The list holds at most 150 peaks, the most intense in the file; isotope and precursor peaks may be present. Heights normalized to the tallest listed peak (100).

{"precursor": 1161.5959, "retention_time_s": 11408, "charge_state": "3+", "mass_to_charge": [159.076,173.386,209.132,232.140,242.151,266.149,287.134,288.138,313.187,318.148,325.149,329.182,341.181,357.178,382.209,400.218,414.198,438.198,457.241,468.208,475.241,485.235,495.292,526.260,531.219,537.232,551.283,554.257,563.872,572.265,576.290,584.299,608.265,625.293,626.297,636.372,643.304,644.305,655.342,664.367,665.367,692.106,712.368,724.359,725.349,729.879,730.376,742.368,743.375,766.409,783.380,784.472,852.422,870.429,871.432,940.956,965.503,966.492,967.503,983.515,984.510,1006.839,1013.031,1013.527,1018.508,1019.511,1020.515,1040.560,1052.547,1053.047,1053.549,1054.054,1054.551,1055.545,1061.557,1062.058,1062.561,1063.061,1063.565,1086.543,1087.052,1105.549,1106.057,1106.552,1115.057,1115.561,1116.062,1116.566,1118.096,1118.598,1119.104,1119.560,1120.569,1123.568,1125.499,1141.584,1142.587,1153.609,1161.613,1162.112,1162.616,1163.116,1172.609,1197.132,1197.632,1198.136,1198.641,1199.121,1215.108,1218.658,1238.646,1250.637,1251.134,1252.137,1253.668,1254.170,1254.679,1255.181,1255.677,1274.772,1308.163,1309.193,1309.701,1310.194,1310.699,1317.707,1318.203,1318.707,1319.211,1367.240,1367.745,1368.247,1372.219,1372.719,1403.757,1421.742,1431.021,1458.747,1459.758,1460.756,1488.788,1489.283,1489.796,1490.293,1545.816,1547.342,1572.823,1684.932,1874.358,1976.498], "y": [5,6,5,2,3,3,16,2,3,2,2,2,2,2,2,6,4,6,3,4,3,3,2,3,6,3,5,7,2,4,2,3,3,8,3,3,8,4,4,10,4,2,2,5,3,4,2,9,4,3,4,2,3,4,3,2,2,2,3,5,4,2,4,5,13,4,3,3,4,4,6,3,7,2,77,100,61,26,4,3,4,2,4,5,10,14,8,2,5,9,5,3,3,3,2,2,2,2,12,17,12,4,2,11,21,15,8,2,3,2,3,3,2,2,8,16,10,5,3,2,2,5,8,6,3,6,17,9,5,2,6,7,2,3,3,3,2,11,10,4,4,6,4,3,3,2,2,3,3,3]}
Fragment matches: 232.140 = y2 +GR, 475.241 = y4 +GW, 576.290 = y5 +T, 1125.499 = y9, 783.380 = y13(2+), 1115.057 = y20(2+), 1215.108 = y22(2+) +SL, 1250.637 = y23(2+) +A, 159.076 = b2 +SA, 287.134 = b3 +Q, 400.218 = b4 +L, 457.241 = b5 +G, 572.265 = b6 +D, 643.304 = b7 +A, 742.368 = b8 +V, 870.429 = b9 +Q, 983.515 = b10 +L, 1054.551 = b11 +A, 1141.584 = b12 +S, 1106.057 = y20-H2O(2+), 382.209 = b4-H2O, 554.257 = b6-H2O, 625.293 = b7-H2O, 724.359 = b8-H2O, 725.349 = b8-NH3, 965.503 = b10-H2O, 966.492 = b10-NH3, 1123.568 = b12-H2O, 266.149 = internal-PPA, 313.187 = internal-AQL, 357.178 = internal-LGDA, 414.198 = internal-QLGD, 438.198 = internal-PPAGD, 551.283 = internal-PPAGDI, 288.138 = b3 iso1, 626.297 = b7-H2O iso1, 644.305 = b7 iso1, 743.375 = b8 iso1, 871.432 = b9 iso1, 984.510 = b10 iso1, 1055.545 = b11 iso1, 1106.552 = y20-H2O(2+) iso1, 1115.561 = y20(2+) iso1, 1116.062 = y20(2+) iso2, 1116.566 = y20(2+) iso3, 1142.587 = b12 iso1, 1251.134 = y23(2+) iso1
Assignment: SAQLGDAVQLASLPPAGDILPNKTP(ox)C(cam)YITGWGR [0.60]; SAQLGDAVQLASLPPAGDILP(ox)NKTPC(cam)YITGWGR [0.10]
The fragments leave the site open.
Observed mass: 3481.766 Da

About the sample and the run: Sample conditions: organism: human gut microbiota; material: fecal microbes (stool). The protein sample was treated with trypsin for digestion. For these measurements the instrument was Orbitrap Fusion and fragmentation was done by HCD.